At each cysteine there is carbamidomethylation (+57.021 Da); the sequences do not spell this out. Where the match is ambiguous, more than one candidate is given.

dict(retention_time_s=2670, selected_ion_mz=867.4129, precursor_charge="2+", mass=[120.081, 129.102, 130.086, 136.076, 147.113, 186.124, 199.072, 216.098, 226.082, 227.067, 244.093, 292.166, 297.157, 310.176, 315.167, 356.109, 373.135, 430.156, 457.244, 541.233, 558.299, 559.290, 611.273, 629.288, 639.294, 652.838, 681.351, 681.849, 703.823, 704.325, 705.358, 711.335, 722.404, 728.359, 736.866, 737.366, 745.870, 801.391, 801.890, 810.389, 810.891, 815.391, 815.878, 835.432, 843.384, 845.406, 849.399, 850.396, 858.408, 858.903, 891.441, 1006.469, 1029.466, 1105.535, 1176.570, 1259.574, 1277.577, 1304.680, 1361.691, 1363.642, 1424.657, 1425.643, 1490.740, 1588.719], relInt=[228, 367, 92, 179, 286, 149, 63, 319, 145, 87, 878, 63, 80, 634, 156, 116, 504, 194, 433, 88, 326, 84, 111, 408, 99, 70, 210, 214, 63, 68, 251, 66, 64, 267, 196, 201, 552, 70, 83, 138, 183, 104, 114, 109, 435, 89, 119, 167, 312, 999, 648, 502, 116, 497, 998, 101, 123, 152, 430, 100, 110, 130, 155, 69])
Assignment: NEEGKAVDWFTFYK
Probability correct: 0.99
Not ruled out: -
Formula: C82H112N18O24
Calculated monoisotopic mass: 1732.8097 Da
Error: +0.9 ppm
Backbone bonds with an ion: 13 of 13
Measured neutral mass: 1732.811 Da
Order not fixed by the main ion series: none
Annotation: 147.11: y1, 310.18: y2, 457.24: y3, 558.30: y4, 705.36: y5, 891.44: y6, 1006.47: y7, 1105.54: y8, 1176.57: y9, 1304.68: y10, 652.84: y10²⁺, 1361.69: y11, 681.35: y11²⁺, 1490.74: y12, 745.87: y12²⁺, 810.39: y13²⁺, 244.09: b2, 373.14: b3, 430.16: b4, 629.29: b6, 728.36: b7, 843.38: b8, 1029.47: b9, 1277.58: b11, 639.29: b11²⁺, 1424.66: b12, 129.10: y1-H2O, 130.09: y1-NH3, 292.17: y2-H2O, 736.87: y12-H2O²⁺, 801.39: y13-H2O²⁺, 226.08: b2-H2O, 227.07: b2-NH3, 356.11: b3-NH3, 611.27: b6-H2O, 711.34: b7-NH3, 1259.57: b11-H2O, 703.82: b12-H2O²⁺, 216.10: a2, 815.39: a8, 858.41: prec-H2O²⁺, 858.90: prec-NH3²⁺, 186.12: internal-GK, 297.16: internal-EGK-H2O, 315.17: internal-EGK, 120.08: Imm-F, 136.08: Imm-Y, 681.85: y11²⁺ isotope, 704.33: b12-H2O²⁺ isotope, 737.37: y12-H2O²⁺ isotope, 801.89: y13-H2O²⁺ isotope, 810.89: y13²⁺ isotope

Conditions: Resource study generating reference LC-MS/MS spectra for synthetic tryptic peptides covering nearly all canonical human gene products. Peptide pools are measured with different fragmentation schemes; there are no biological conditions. Conditions of this sample: run type: standard. Peptides were fragmented with HCD. Source: synthetic peptides.